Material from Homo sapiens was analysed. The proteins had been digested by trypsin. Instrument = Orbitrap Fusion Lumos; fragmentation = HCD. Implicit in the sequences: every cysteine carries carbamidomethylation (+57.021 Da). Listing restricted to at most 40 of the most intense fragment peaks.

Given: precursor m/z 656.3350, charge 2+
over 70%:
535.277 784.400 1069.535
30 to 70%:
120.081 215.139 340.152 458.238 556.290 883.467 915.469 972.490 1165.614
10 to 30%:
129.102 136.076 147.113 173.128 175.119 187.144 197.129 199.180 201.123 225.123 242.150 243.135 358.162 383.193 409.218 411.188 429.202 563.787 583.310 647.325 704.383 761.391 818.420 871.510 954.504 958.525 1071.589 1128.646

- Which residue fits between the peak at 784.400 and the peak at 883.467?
  A gap of 99.067 fits valine (V), residue mass 99.068.

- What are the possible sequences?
  ELDAVEVFFSR (99%)

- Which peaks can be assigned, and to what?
  120.081: immonium F, 175.119: y1, 215.139: a2, 225.123: b2-H2O, 243.135: b2, 340.152: b3-H2O, 358.162: b3, 409.218: y3, 411.188: b4-H2O, 429.202: b4, 535.277: y9++, 556.290: y4, 647.325: prec-H2O++, 784.400: y6, 883.467: y7, 954.504: y8, 1069.535: y9

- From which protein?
  Alpha/beta hydrolase domain-containing protein 17C (ABHD17C, Q6PCB6), residues 103 to 113.

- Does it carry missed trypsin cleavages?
  There are none.